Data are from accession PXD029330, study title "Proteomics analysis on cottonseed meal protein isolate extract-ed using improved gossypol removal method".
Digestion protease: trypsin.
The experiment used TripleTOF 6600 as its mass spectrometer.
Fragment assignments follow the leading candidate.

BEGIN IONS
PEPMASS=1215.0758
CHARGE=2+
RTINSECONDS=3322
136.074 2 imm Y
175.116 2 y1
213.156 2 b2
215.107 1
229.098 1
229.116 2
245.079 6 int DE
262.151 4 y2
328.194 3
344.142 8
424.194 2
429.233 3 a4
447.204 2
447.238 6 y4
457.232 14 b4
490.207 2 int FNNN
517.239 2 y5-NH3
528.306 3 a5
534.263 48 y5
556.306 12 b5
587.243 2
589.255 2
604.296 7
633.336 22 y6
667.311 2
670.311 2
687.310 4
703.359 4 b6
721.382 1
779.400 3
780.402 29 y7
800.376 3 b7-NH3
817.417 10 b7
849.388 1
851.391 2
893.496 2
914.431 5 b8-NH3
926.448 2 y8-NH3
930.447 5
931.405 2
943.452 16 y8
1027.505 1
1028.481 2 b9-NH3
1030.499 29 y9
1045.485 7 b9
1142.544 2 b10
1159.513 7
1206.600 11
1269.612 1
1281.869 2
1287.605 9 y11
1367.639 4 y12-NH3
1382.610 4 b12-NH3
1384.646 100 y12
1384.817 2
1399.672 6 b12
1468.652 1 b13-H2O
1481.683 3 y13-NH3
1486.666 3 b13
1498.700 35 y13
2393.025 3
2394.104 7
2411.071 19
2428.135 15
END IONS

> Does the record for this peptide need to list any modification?
No.

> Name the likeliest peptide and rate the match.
{"LVDEVFNNNPQESYFVSGQSR": 0.99}

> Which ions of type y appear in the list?
y1, y2, y4, y5, y6, y7, y8, y9, y11, y12 and y13.

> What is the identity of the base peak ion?
For m/z 1384.646, the assignment is y12: the last 12 residues (PQESYFVSGQSR), charge 1+.

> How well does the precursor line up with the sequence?
Theory gives m/z 1215.0720; the error is then +3.1 ppm.